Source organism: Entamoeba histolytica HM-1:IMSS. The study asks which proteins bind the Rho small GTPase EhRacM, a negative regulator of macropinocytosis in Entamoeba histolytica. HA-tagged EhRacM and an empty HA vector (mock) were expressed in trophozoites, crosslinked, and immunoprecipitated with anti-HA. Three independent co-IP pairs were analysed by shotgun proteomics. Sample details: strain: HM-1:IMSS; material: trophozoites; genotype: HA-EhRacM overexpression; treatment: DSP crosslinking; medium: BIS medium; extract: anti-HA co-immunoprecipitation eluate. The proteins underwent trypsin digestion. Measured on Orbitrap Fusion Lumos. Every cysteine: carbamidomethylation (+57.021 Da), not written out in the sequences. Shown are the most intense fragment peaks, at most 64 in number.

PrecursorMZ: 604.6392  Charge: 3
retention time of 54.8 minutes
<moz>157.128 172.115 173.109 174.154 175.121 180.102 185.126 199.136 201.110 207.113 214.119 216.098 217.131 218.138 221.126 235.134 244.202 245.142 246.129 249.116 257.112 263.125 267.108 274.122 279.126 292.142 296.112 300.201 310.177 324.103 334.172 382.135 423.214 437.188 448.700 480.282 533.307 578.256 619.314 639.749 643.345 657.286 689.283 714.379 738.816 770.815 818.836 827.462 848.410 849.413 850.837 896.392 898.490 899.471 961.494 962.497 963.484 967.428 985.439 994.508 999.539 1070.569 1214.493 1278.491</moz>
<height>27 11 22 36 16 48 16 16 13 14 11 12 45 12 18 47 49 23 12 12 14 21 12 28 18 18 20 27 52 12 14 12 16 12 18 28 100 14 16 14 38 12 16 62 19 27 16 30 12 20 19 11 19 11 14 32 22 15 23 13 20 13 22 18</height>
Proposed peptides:
  LM(+15.99)NEHTATALAYGIYK (prob. 99%)
Calculated mass: 1810.8924 Da; Intensity explained: 24%; Backbone bonds with an ion: 8 of 15; Observed mass: 1810.896 Da; Order not shown by the fragments: L1-T6, G13-I14, Y15-K16
Fragment matches:
- 310.177: y(2)
- 334.172: int(YGI)
- 448.700: b(8)-H2O(2+)
- 480.282: y(4)
- 643.345: y(5)
- 714.379: y(6)
- 827.462: y(7)
- 896.392: b(8)-H2O
- 898.490: y(8)
- 967.428: b(9)-H2O
- 985.439: b(9)
- 999.539: y(9)
- 1070.569: y(10)